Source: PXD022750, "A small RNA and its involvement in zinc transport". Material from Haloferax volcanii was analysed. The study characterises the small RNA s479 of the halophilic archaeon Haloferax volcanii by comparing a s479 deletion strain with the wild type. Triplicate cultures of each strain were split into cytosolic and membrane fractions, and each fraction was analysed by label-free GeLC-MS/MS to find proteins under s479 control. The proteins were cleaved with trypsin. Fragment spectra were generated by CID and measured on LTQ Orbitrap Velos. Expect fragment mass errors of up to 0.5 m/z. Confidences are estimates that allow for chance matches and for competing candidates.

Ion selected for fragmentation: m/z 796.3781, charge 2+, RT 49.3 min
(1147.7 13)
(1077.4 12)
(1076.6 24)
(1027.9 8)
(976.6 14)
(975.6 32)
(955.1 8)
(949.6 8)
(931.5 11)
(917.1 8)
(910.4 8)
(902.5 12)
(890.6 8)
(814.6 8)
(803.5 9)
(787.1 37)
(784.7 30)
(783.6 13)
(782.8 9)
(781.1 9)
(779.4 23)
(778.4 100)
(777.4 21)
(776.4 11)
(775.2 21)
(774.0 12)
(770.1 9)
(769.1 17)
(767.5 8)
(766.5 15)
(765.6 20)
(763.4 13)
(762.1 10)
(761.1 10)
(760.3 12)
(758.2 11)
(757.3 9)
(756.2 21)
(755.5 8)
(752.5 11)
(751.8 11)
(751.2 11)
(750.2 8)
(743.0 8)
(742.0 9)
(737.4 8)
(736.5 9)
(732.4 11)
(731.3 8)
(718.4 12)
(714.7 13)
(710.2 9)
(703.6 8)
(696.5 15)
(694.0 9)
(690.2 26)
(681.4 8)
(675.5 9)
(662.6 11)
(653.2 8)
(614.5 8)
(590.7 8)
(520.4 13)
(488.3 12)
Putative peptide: ISEDATGDLSDLEAR
Reliability: very strong
PTMs: none | Elemental formula: C64H106N18O29 | Calculated monoisotopic mass: 1590.7373 Da | Mass error: +2.7 ppm | Intensity explained: 23% | Measured neutral mass: 1590.742 Da | Order not shown by the fragments: I1-S2, E3-D4, G7-D8, S10-R15
Ions assigned:
488.3,y(4) or a(5)
690.2,y(6)
696.5,y(13)++
787.1,precursor-H2O++
803.5,y(7)
902.5,b(9)
975.6,y(9)
976.6,y(9) iso1
1076.6,y(10)
1077.4,y(10) iso1
1147.7,y(11)